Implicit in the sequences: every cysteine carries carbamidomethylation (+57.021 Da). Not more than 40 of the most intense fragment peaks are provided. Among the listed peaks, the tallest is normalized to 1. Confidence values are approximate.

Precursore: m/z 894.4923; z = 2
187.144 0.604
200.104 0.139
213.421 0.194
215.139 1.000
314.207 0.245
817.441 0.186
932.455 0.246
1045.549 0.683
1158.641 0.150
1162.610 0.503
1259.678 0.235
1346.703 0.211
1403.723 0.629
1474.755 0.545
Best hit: TLVAGSTILDLALDETR [0.99]
Modifications: none; Calculated monoisotopic mass: 1786.9676 Da; Error: +1.3 ppm; Share of listed intensity explained: 85%; Bond coverage: 9 of 16; Protein: Alanine--tRNA ligase (alaS, A0AAD3X4U3); Protein positions: 367-383; Order not shown by the fragments: T1-L2, L11-R17
Matched peaks:
817.441	y7+
932.455	y8+
1045.549	y9+
1158.641	y10+
1259.678	y11+
1346.703	y12+
1403.723	y13+
1474.755	y14+
215.139	b2+
314.207	b3+
187.144	a2+

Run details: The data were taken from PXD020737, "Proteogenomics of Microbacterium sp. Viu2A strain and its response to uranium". Source organism: Microbacterium sp. Experimental condition: strain: Viu2A. The peptides come from proteins digested with trypsin. MS/MS acquired on Q Exactive HF.